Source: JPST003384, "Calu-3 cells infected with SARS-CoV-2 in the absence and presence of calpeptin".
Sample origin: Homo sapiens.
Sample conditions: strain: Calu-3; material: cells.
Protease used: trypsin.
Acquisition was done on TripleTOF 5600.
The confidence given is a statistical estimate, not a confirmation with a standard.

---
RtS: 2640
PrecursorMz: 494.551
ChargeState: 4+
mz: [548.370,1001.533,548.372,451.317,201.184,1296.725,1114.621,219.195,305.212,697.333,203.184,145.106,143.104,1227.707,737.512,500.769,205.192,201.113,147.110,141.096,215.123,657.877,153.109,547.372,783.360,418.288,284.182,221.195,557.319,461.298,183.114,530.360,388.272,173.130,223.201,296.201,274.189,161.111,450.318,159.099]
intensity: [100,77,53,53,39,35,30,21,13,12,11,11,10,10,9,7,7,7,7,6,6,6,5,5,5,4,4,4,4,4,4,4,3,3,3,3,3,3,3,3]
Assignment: [iTRAQ8plex]-K[iTRAQ8plex]C[Methylthio]DLISIPK[iTRAQ8plex], 99%
PTMs: an iTRAQ 8-plex tag on the N-terminus, an iTRAQ 8-plex tag on K1, methylthio (MMTS) blocking on C2 and an iTRAQ 8-plex tag on K9; Chemical formula: C67[13C]21H155N20[15N]3O22S2; Matched intensity: 48%; Backbone bonds with an ion: 7 of 8; Protein match: Coronin-1C (CORO1C, Q9ULV4); Residues: 419-427; Species: Homo sapiens; Order not fixed by the main ion series: C2-D3
Fragment matches:
whole tag	305.21
y1+	451.32
y2-H2O+	530.36
y2+	548.37
b6++	657.88
b1+	737.51
b3+	1001.53
b4+	1114.62
b5+	1227.71
b6-H2O+	1296.73